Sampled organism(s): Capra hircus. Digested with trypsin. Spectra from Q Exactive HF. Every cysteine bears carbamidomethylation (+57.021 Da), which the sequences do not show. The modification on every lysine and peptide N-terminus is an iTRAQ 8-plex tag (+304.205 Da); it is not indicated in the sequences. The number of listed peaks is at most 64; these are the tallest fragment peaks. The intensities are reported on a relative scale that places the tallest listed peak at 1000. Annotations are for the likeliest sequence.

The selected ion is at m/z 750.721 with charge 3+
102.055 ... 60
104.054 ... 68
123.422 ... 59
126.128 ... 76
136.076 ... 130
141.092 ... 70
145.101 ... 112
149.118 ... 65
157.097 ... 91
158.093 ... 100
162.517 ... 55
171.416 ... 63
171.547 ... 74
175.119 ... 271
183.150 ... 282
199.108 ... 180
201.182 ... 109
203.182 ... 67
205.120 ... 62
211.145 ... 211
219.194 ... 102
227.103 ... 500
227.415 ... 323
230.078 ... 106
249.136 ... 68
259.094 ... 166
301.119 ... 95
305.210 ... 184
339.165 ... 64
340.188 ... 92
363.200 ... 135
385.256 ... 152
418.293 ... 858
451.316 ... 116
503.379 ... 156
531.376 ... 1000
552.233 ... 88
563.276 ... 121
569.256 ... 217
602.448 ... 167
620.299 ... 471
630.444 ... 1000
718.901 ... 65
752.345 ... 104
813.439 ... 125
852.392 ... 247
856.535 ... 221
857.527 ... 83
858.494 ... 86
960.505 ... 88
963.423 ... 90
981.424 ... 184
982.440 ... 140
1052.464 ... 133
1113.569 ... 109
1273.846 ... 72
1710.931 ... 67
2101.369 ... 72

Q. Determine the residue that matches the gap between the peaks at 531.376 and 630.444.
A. The two peaks differ by 99.068; this matches valine (V), residue mass 99.068.

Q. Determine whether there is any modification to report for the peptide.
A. No, none.

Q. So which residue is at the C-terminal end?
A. The residue is arginine (R).

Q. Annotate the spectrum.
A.
m/z 175.119: y1
m/z 363.200: y3
m/z 563.276: y5
m/z 620.299: y6
m/z 852.392: y8
m/z 981.424: y9
m/z 1052.464: y10
m/z 418.293: b1
m/z 531.376: b2
m/z 630.444: b3
m/z 856.535: b5
m/z 158.093: y1-NH3
m/z 963.423: y9-H2O
m/z 503.379: a2
m/z 602.448: a3
m/z 199.108: internal PE-CO
m/z 227.103: internal PE
m/z 230.078: internal ND
m/z 340.188: internal PEL
m/z 569.256: internal PELND
m/z 102.055: imm(E)
m/z 104.054: imm(M)
m/z 305.210: tag ion

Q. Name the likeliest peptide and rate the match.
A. LLVPELNDAETMGAETSR
Match probability: 99%

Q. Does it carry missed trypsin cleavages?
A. No.

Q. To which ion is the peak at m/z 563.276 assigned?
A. Ion: y5. m/z: 563.276. Corresponds to the last 5 residues (AETSR), charge 1+.